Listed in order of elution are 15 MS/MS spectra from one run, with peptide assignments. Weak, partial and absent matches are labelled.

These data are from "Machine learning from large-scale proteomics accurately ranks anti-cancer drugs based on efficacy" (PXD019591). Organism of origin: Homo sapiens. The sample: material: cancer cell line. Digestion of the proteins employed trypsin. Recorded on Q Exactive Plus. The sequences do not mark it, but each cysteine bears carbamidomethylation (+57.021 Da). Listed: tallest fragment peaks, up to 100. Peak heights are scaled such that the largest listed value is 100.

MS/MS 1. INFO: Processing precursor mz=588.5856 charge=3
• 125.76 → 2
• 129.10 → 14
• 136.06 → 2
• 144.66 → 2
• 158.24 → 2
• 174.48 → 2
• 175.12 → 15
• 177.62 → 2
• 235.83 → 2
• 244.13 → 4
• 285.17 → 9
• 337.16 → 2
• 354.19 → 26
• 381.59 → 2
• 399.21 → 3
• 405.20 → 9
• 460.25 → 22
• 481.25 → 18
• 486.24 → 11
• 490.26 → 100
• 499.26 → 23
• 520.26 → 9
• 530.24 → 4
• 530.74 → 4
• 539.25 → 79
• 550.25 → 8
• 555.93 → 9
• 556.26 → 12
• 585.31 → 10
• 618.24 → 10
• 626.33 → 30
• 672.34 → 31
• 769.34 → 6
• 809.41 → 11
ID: KDS[+79.9663]QNSSQHSVSSHR
How sure: 85%
Alternative assignments: KDSQNS[+79.9663]SQHSVSSHR [5%]; KDSQNSS[+79.9663]QHSVSSHR [5%]
Annotation, assuming the first:
175.12 → y1
244.13 → b2
399.21 → y3
405.20 → y7 2+
486.24 → y4
555.93 → precursor-H3PO4 3+
556.26 → y10 2+
585.31 → y5
672.34 → y6
769.34 → y14-H3PO4 2+
809.41 → y7

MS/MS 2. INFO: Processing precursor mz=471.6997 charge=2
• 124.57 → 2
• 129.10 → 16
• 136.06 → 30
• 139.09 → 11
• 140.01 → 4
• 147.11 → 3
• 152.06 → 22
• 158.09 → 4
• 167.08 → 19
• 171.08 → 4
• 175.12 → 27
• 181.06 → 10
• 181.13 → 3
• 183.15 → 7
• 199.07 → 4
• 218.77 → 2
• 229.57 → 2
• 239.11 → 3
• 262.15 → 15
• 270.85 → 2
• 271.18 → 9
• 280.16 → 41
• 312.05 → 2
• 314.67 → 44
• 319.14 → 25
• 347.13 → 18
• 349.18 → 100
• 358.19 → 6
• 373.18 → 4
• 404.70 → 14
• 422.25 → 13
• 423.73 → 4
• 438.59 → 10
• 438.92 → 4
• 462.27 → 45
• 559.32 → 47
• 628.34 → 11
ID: ESS[+79.9663]PLSSR
How sure: 95%
Annotation:
158.09 → y1-NH3
175.12 → y1
199.07 → b2-H2O
262.15 → y2
280.16 → y5 2+
314.67 → y6-H3PO4 2+
349.18 → y3
358.19 → y7-H3PO4 2+
462.27 → y4
559.32 → y5
628.34 → y6-H3PO4

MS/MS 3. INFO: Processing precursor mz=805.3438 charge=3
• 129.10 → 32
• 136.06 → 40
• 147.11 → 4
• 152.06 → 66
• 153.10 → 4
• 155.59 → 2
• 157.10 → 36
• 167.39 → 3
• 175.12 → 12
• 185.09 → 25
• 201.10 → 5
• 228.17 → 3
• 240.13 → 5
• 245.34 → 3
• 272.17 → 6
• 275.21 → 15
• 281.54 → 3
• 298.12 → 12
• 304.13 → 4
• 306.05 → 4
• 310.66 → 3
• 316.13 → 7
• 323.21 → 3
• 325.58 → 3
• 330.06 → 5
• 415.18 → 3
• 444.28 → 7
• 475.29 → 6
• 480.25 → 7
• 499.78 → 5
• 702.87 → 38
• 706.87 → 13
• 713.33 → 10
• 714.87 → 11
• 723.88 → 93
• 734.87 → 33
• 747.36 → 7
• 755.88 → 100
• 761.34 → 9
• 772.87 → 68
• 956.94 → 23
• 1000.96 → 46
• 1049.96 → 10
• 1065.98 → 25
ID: SPMSTNSSVHTGS[+79.9663]DVEQDAEKK
How sure: 60%
Alternative assignments: SPMSTNSSVHT[+79.9663]GSDVEQDAEKK [25%]
Annotation, assuming the first:
129.10 → y1-H2O
147.11 → y1
157.10 → a2
185.09 → b2
275.21 → y2
298.12 → b3-H2O
316.13 → b3
475.29 → y4
713.33 → y13-H3PO4 2+
1000.96 → y19-H3PO4 2+
1049.96 → y19 2+

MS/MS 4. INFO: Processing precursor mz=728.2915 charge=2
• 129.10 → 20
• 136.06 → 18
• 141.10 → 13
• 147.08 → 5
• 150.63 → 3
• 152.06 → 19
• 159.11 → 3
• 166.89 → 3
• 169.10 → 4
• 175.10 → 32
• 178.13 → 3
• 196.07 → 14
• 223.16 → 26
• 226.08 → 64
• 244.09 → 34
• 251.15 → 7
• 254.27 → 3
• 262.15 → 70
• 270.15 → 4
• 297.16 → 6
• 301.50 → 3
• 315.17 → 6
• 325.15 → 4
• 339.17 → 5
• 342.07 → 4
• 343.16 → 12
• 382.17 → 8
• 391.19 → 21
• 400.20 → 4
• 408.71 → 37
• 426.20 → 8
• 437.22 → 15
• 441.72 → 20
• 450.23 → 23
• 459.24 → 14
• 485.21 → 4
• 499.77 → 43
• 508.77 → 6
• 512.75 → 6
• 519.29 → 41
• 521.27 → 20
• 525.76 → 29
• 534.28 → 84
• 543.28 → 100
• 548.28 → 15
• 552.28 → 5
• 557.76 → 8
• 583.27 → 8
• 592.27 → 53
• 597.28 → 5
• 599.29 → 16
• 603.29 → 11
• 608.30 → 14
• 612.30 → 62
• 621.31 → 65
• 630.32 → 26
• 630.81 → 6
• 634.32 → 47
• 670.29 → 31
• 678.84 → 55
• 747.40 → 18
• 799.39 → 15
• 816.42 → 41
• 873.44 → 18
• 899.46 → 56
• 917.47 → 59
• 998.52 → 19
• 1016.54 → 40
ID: SSS[+79.9663]VTS[+79.9663]IDKESR
How sure: 85%
Alternative assignments: S[+79.9663]SSVTS[+79.9663]IDKESR [10%]
Annotation, assuming the first:
147.08 → a2
244.09 → b3-H3PO4
262.15 → y2
342.07 → b3
343.16 → b4-H3PO4
391.19 → y3
408.71 → y7-H3PO4 2+
459.24 → y8-H3PO4 2+
508.77 → y9-H3PO4 2+
519.29 → y4
557.76 → y9 2+
592.27 → y10-H3PO4 2+
634.32 → y5
747.40 → y6
816.42 → y7-H3PO4
917.47 → y8-H3PO4
1016.54 → y9-H3PO4

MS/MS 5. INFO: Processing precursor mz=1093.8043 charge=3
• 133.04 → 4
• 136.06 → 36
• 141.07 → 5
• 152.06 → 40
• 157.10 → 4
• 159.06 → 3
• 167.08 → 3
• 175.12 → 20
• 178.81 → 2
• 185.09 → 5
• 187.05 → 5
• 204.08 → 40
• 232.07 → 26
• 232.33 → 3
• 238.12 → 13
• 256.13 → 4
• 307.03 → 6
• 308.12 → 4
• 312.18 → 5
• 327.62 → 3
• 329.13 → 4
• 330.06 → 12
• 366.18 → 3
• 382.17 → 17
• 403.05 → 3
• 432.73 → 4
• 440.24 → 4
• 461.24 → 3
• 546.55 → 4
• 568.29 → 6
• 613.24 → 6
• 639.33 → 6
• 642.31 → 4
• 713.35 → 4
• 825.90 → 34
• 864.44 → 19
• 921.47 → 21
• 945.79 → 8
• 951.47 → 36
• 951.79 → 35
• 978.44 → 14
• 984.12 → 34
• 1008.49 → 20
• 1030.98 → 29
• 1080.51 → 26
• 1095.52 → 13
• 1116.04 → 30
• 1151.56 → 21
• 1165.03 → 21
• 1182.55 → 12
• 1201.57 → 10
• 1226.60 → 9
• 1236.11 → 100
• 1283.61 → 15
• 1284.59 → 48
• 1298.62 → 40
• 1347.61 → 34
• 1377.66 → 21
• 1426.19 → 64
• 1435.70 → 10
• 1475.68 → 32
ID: CAPSAGS[+79.9663]PAAAVGRES[+79.9663]PGAAATSSSGPQAQQHR
How sure: 65%
Alternative assignments: CAPS[+79.9663]AGSPAAAVGRES[+79.9663]PGAAATSSSGPQAQQHR [35%]
Annotation, assuming the first:
133.04 → a1
175.12 → y1
204.08 → a2
232.07 → b2
238.12 → int APS-H2O
256.13 → int APS
312.18 → y2
329.13 → b3
432.73 → y7 2+
440.24 → y3
461.24 → y8 2+
568.29 → y4
613.24 → b7-H3PO4
639.33 → y5
642.31 → y12 2+
713.35 → y14 2+
825.90 → y17 2+
864.44 → y7
921.47 → y8
1008.49 → y9
1095.52 → y10
1182.55 → y11
1236.11 → y26-H3PO4 2+
1283.61 → y12
1475.68 → y31-H3PO4 2+

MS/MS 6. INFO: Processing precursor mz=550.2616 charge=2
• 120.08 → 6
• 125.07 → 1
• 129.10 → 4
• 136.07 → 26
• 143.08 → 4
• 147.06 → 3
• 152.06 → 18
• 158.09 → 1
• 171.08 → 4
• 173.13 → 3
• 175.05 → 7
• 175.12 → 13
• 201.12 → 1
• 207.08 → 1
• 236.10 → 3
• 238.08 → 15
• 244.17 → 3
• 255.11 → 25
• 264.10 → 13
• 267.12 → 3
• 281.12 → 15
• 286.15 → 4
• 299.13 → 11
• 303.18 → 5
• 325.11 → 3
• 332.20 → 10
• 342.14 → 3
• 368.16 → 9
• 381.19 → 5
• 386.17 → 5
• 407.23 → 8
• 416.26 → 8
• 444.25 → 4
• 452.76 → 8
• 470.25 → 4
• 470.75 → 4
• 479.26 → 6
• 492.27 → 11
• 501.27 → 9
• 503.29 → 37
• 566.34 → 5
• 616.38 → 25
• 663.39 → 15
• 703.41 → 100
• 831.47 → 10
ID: S[+79.9663]TQSLSLQR
How sure: 60%
Alternative assignments: ST[+79.9663]QSLSLQR [40%]
Annotation, assuming the first:
158.09 → y1-NH3
171.08 → b2-H3PO4
173.13 → int SL-CO
175.12 → y1
201.12 → int SL
286.15 → y2-NH3
299.13 → b3-H3PO4
303.18 → y2
386.17 → b4-H3PO4
407.23 → y7-H2O 2+
416.26 → y3
501.27 → precursor-H3PO4 2+
503.29 → y4
616.38 → y5
703.41 → y6
831.47 → y7

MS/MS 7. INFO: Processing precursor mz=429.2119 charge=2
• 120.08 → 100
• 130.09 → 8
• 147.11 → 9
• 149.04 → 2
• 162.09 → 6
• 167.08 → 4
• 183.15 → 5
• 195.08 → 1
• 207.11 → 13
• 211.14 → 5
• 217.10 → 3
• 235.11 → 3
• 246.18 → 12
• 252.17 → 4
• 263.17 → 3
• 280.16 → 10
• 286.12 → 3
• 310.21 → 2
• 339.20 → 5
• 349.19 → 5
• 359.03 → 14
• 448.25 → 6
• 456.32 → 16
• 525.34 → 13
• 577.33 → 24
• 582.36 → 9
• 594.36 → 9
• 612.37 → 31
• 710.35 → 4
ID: FSS[+79.9663]PIVK
How sure: 99%
Annotation:
120.08 → immonium F
130.09 → y1-NH3
147.11 → y1
183.15 → int PI-CO
207.11 → a2
211.14 → int PI
217.10 → b2-H2O
235.11 → b2
246.18 → y2
263.17 → y5-H3PO4 2+
310.21 → int PIV
456.32 → y4
525.34 → y5-H3PO4
612.37 → y6-H3PO4
710.35 → y6

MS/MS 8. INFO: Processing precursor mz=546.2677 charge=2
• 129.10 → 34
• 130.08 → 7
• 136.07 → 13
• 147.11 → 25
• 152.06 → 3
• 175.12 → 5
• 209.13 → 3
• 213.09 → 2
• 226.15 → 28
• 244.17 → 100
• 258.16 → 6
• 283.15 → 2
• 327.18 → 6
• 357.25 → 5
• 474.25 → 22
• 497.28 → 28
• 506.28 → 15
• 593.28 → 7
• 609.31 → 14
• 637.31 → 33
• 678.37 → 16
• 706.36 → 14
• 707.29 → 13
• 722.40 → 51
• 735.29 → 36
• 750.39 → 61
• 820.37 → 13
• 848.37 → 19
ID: RTS[+79.9663]FYLPK
How sure: 95%
Annotation:
129.10 → y1-H2O
130.08 → y1-NH3
136.07 → immonium Y
147.11 → y1
226.15 → y2-H2O
244.17 → y2
258.16 → b2
327.18 → b3-H3PO4
357.25 → y3
474.25 → b4-H3PO4
497.28 → precursor-H3PO4 2+
637.31 → b5-H3PO4
707.29 → a5
735.29 → b5
750.39 → b6-H3PO4
820.37 → a6
848.37 → b6

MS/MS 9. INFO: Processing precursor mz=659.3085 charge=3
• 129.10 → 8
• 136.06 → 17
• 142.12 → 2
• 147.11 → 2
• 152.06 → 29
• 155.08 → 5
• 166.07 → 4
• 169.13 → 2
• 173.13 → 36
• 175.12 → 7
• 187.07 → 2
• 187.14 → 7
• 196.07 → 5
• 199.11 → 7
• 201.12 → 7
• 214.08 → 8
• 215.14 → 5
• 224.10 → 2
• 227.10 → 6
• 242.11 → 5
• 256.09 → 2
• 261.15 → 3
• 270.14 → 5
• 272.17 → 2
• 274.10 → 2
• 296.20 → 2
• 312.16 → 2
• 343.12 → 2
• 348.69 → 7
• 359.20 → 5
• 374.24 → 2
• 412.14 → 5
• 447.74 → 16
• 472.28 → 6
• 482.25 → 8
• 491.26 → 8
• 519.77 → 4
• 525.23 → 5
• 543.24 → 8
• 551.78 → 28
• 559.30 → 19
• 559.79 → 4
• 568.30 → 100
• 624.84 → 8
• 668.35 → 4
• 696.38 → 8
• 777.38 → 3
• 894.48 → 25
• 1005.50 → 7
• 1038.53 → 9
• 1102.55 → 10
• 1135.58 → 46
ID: SLS[+79.9663]SGESLPGSPTHSLSPR
How sure: 65%
Alternative assignments: SLSS[+79.9663]GESLPGSPTHSLSPR [25%]; S[+79.9663]LSSGESLPGSPTHSLSPR [5%]
Annotation, assuming the first:
155.08 → int PG
173.13 → a2
175.12 → y1
187.07 → int GE
199.11 → int PT
201.12 → b2
224.10 → int PGS-H2O
242.11 → int PGS
256.09 → int SGE-H2O
270.14 → b3-H3PO4
272.17 → y2
274.10 → int SGE
348.69 → y6 2+
359.20 → y3
447.74 → y8 2+
472.28 → y4
482.25 → y9-H2O 2+
491.26 → y9 2+
519.77 → y10 2+
543.24 → b6-H3PO4
568.30 → y11 2+
624.84 → y12 2+
668.35 → y13 2+
696.38 → y6
894.48 → y8
1038.53 → y10
1135.58 → y11

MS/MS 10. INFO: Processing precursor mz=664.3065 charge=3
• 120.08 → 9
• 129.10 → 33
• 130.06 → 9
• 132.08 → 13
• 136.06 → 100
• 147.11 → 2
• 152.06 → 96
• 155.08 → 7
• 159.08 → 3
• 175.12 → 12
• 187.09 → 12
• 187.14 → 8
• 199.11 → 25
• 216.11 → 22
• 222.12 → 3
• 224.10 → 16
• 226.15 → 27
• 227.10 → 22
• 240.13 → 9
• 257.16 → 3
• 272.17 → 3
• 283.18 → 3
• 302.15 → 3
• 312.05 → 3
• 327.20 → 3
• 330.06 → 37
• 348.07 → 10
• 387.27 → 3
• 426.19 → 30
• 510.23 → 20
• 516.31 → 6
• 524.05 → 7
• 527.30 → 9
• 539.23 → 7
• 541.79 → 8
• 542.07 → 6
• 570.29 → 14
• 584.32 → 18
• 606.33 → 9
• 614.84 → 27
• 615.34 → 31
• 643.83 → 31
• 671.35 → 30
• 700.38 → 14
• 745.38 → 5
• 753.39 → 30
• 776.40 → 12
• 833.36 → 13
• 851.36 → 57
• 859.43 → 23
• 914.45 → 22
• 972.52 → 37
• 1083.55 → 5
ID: GWSGPKPGFPEPTNNT[+79.9663]PK
How sure: 80%
Alternative assignments: GWSGPKPGFPEPT[+79.9663]NNTPK [5%]
Annotation, assuming the first:
120.08 → immonium F
129.10 → y1-H2O
147.11 → y1
216.11 → a2
226.15 → y2-H2O
283.18 → int GPK
302.15 → int PGF
327.20 → y3-H3PO4
426.19 → y7 2+
527.30 → int PKPGF
539.23 → y4
753.39 → y7-H3PO4
833.36 → y7-H2O
851.36 → y7
914.45 → b9

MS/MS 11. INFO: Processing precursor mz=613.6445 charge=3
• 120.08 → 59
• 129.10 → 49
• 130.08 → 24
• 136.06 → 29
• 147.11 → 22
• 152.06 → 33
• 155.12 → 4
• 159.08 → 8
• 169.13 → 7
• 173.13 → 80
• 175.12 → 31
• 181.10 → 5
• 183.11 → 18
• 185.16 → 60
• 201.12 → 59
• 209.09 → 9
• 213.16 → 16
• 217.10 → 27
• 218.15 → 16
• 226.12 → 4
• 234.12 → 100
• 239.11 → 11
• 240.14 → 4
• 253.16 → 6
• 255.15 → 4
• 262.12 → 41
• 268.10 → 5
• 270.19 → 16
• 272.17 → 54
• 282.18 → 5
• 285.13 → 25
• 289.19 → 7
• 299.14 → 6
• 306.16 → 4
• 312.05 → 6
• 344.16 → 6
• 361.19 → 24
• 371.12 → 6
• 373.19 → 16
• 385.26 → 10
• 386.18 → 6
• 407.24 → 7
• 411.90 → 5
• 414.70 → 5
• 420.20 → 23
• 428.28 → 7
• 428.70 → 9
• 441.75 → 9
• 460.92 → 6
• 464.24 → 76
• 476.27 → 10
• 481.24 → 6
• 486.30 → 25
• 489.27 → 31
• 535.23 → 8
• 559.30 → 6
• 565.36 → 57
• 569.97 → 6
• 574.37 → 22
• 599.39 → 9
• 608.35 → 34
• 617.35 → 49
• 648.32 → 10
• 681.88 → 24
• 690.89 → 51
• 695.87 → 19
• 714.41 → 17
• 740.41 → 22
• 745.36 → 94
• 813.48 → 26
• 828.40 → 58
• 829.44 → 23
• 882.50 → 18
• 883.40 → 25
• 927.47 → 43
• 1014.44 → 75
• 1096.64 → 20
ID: NFVFHTLS[+79.9663]PVKAEAAK
How sure: 98%
Annotation:
120.08 → immonium F
129.10 → y1-H2O
147.11 → y1
201.12 → y2-NH3
218.15 → y2
234.12 → a2
262.12 → b2
289.19 → y3
344.16 → b3-NH3
361.19 → b3
386.18 → int FHT
407.24 → y8 2+
441.75 → y9-H3PO4 2+
489.27 → y5
617.35 → y12-H3PO4 2+
690.89 → y13-H3PO4 2+
740.41 → y14-H3PO4 2+
813.48 → y8
882.50 → y9-H3PO4
1096.64 → y11-H3PO4

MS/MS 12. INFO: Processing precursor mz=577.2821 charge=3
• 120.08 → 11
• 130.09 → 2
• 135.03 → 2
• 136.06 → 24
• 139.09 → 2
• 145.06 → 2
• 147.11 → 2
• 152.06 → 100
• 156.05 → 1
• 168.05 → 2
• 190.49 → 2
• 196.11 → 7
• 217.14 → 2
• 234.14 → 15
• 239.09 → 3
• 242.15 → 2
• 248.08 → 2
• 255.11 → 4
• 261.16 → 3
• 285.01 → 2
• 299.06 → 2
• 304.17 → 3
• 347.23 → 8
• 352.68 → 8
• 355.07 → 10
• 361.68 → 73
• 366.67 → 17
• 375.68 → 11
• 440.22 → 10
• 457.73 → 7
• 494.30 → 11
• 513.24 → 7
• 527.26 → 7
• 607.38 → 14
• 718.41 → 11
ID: DRPASGS[+79.9663]PFQLFLSK
How sure: 98%
Annotation:
120.08 → immonium F
130.09 → y1-NH3
147.11 → y1
234.14 → y2
255.11 → b2-NH3
347.23 → y3
375.68 → b8-H3PO4 2+
440.22 → b4
494.30 → y4
513.24 → b10-H3PO4 2+
527.26 → b5
607.38 → y5
718.41 → y6-NH3

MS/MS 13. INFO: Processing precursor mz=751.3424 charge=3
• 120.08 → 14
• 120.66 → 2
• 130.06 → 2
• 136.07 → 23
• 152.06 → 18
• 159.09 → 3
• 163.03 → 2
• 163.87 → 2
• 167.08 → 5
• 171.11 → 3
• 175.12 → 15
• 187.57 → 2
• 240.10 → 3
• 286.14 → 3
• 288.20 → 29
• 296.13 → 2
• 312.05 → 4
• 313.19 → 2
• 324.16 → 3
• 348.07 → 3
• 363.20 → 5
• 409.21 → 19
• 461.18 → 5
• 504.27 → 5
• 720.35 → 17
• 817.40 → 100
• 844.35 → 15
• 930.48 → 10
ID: LS[+79.9663]PTPSMQDGLDLPSETDLR
How sure: 75%
Alternative assignments: LSPT[+79.9663]PSMQDGLDLPSETDLR [10%]
Annotation, assuming the first:
171.11 → int GL
175.12 → y1
286.14 → int TPS
288.20 → y2
409.21 → y7 2+
461.18 → b4-H2O
504.27 → y4
720.35 → y6
817.40 → y7
930.48 → y8

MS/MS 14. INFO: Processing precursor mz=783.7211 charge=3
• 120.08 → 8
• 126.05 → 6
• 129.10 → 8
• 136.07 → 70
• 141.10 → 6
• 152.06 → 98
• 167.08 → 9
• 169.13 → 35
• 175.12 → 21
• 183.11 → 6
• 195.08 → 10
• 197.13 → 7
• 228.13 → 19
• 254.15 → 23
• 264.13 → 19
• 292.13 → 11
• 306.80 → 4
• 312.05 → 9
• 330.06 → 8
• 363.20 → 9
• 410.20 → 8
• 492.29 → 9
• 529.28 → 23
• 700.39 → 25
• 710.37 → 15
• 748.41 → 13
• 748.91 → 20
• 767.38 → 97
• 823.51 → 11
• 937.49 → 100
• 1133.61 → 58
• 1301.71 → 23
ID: GAVYQAPS[+79.9663]PPPAPVGLGSMAVFR
How sure: 70%
Alternative assignments: GAVY[+79.9663]QAPSPPPAPVGLGSMAVFR [20%]
Annotation, assuming the first:
120.08 → immonium F
169.13 → int PV-CO
175.12 → y1
197.13 → int PV
228.13 → b3
254.15 → int PVG
264.13 → int YQ-CO
292.13 → int YQ
363.20 → int PPPA
492.29 → y4
710.37 → y6
748.41 → y15 2+
767.38 → y7
937.49 → y9
1133.61 → y11
1301.71 → y13

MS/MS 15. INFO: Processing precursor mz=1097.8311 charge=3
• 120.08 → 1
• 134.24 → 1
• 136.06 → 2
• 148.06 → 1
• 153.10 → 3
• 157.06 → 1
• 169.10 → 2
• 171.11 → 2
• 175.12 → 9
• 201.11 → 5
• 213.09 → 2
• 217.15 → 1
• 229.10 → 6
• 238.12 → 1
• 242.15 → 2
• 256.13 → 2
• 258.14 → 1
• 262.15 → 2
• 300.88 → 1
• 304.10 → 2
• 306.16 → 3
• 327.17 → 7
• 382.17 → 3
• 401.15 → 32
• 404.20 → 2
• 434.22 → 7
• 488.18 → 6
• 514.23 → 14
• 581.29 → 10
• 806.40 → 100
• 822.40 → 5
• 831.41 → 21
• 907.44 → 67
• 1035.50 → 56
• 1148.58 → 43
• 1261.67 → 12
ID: VASSSSGNNFLSGSPAS[+79.9663]PMGDILQTPQFQMR
How sure: 30%
Alternative assignments: VASSSSGNNFLSGS[+79.9663]PASPMGDILQTPQFQMR [30%]; VASS[+79.9663]SSGNNFLSGSPASPMGDILQTPQFQMR [10%]; VASSSS[+79.9663]GNNFLSGSPASPMGDILQTPQFQMR [5%]
Annotation, assuming the first:
120.08 → immonium F
153.10 → b2-H2O
169.10 → int PA
171.11 → b2
175.12 → y1
201.11 → int PM-CO
229.10 → int PM
238.12 → int SPA-H2O
242.15 → int LQ
256.13 → int SPA
258.14 → b3
304.10 → int MGD
306.16 → y2
327.17 → b4-H2O
401.15 → int PMGD
434.22 → y3
514.23 → int PMGDI
581.29 → y4
806.40 → y6
822.40 → y14-H2O 2+
831.41 → y14 2+
907.44 → y7
1035.50 → y8
1148.58 → y9
1261.67 → y10